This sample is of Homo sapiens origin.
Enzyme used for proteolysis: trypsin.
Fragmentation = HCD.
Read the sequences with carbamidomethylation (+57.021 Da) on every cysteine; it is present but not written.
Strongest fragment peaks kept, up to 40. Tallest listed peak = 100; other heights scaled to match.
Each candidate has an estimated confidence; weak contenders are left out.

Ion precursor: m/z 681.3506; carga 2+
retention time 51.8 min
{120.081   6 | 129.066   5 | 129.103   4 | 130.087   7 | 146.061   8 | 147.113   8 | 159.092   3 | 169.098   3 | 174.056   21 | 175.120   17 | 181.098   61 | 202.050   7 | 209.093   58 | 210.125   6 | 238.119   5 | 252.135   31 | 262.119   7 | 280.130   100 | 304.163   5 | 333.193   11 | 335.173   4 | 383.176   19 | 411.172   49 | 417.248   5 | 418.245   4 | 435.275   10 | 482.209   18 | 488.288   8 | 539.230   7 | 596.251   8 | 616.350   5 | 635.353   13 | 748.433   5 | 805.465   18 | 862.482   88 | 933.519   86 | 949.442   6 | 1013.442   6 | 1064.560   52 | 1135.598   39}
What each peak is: 120.081 [imm(F)], 129.066 [internal AG], 169.098 [internal PA], 175.120 [y1], 209.093 [b2-H2O], 280.130 [b3-H2O], 304.163 [y2], 411.172 [b4-H2O], 417.248 [y3], 482.209 [b5-H2O], 488.288 [y4], 539.230 [b6-H2O], 596.251 [b7-H2O], 635.353 [y5], 748.433 [y6], 805.465 [y7], 862.482 [y8], 933.519 [y9], 1064.560 [y10], 1135.598 [y11]
Proposed peptide: [+42.0106]-SPAMAGGLFAIER
ID confidence: almost certain, 99%
Formula: C60H96N16O18S
Theoretical neutral mass: 1360.6809 Da
Precursor error: +4.2 ppm
From protein: N-acetylgalactosaminyltransferase 7 (GALNT7, Q86SF2)
Position in protein: 384-396
Order taken from the database: S1-P2